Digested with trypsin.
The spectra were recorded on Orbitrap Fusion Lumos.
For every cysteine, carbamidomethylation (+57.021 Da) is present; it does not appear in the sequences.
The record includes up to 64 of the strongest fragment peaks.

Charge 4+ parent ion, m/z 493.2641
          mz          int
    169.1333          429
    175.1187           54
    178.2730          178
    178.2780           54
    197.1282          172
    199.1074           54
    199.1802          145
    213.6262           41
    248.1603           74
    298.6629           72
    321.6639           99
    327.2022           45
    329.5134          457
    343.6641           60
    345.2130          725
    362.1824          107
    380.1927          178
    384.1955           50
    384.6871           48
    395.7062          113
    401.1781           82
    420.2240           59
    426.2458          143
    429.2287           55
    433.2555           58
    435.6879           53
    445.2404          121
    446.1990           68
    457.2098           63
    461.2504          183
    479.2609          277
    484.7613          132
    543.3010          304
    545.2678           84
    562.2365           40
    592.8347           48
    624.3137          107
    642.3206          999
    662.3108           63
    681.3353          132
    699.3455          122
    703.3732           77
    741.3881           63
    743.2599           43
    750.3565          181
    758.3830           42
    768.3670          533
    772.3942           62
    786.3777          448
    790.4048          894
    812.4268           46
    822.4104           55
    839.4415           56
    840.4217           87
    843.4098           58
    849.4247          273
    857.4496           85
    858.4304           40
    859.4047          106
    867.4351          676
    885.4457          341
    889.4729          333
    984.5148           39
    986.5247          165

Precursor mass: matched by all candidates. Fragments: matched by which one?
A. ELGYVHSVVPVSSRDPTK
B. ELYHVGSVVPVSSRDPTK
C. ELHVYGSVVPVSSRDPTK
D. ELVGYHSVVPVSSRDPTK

Candidate C: ELHVYGSVVPVSSRDPTK. The b and y ion matches total 15 for A, 17 for B, 19 for C and 15 for D.

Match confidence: very high
Fragment matches:
int. VP-CO	169.13
int. VP	197.13
int. PT	199.11
y2	248.16
b5++	321.66
y3-H2O	327.20
y9+++	329.51
y3	345.21
b3-H2O	362.18
b3	380.19
b7-H2O++	384.69
y7++	395.71
y8++	445.24
int. SSRD	446.20
b4-H2O	461.25
b4	479.26
y9-H2O++	484.76
y10++	543.30
y11++	592.83
b5-H2O	624.31
b5	642.32
b6-H2O	681.34
b6	699.35
y6	703.37
a7	758.38
b7-H2O	768.37
y7-H2O	772.39
b7	786.38
y7	790.40
a8	857.45
b8-H2O	867.44
b8	885.45
y8	889.47
b9	984.51
y9	986.52